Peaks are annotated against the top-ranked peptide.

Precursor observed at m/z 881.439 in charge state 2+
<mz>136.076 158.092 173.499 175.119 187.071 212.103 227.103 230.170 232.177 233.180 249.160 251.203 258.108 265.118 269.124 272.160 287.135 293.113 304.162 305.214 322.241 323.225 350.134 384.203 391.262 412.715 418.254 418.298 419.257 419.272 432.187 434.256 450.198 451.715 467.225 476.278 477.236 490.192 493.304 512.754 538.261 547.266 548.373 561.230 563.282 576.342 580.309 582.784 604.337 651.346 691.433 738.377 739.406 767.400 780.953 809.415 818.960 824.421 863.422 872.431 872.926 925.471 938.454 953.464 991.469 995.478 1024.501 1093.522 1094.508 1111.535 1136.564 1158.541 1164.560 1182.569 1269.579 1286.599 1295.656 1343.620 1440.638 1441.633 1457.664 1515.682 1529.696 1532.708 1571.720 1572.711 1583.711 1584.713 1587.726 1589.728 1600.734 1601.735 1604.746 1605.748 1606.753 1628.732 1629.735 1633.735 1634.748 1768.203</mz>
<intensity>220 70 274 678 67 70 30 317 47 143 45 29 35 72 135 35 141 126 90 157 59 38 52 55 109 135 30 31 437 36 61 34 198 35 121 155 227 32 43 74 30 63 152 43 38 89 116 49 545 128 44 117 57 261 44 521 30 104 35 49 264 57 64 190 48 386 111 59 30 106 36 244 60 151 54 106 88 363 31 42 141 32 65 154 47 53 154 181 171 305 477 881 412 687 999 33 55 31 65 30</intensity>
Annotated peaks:
175.12	y1
304.16	y2
467.23	y3
580.31	y4
651.35	y5
738.38	y6
809.42	y7
938.45	y8
995.48	y9
1158.54	y10
1286.60	y11
1343.62	y12
419.26	b1
476.28	b2
604.34	b3
767.40	b4
824.42	b5
953.46	b6
1024.50	b7
1111.54	b8
1182.57	b9
1295.66	b10
158.09	y1-NH3
287.14	y2-NH3
450.20	y3-NH3
563.28	y4-NH3
1269.58	y11-NH3
1093.52	b8-H2O
1094.51	b8-NH3
1164.56	b9-H2O
391.26	a1
576.34	a3
739.41	a4
925.47	a6
872.43	p-H2O++
872.93	p-NH3++
187.07	int GE
258.11	int GEA
265.12	int YE-CO
272.16	int SAL
293.11	int YE
350.13	int YGE
477.24	int ALYE
136.08	imm Y
305.21	cleaved tag
Assignment: [TMTpro]-NGQYGEASALYER
Certainty: secure
Modifications: a TMTpro tag on the N-terminus | Theoretical neutral mass: 1760.8654 Da | Bonds covered: 12 of 12 | Taxon: Rattus norvegicus | Observed mass: 1760.863 Da | Order not fixed by the main ion series: none

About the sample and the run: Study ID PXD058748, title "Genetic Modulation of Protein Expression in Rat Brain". The biological material was derived from Rattus norvegicus. Experimental condition: material: whole brain. Cleavage enzyme: trypsin. Tandem mass spectra were obtained on Orbitrap Fusion by means of HCD fragmentation.